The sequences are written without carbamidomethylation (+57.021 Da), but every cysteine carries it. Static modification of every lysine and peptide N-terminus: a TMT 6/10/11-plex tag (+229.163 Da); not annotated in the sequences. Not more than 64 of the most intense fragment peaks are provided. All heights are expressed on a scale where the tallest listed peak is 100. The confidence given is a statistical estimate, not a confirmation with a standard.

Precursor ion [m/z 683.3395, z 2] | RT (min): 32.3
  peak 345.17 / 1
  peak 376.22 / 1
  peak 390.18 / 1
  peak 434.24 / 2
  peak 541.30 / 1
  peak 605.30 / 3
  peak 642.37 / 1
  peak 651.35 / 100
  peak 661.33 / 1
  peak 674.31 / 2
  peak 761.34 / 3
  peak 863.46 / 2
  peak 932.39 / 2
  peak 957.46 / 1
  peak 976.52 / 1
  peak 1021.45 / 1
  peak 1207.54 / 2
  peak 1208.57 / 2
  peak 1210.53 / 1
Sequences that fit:
1. DM(+15.99)IPTEMQR	0.90
Modifications: oxidation on M2
Molecular formula: C53[13C]4H97N14[15N]O19S2
Monoisotopic mass: 1364.6631 Da
Intensity explained: 9%
Cleavages seen: 3 of 8
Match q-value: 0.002
Taxon: Homo sapiens
Order taken from the database: M2-I3, P4-E6, M7-R9
Peaks accounted for: 761.34 y6 | 605.30 b3 | 434.24 y3 | 932.39 b6 | 345.17 b1

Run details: Sample from Homo sapiens. The sample: run type: fraction series; strain: Jurkat; material: cells; health: T-cell acute lymphoblastic leukemia cell line; time: 4 hours; tmt channels: vehicle (DMSO) x3, ALV1 1 µM, ALV2 1 µM; fraction: 5. Protease: trypsin. Mass spectrometer Orbitrap Fusion Lumos, fragmentation CID. Fragment m/z values are accurate only to about 0.5.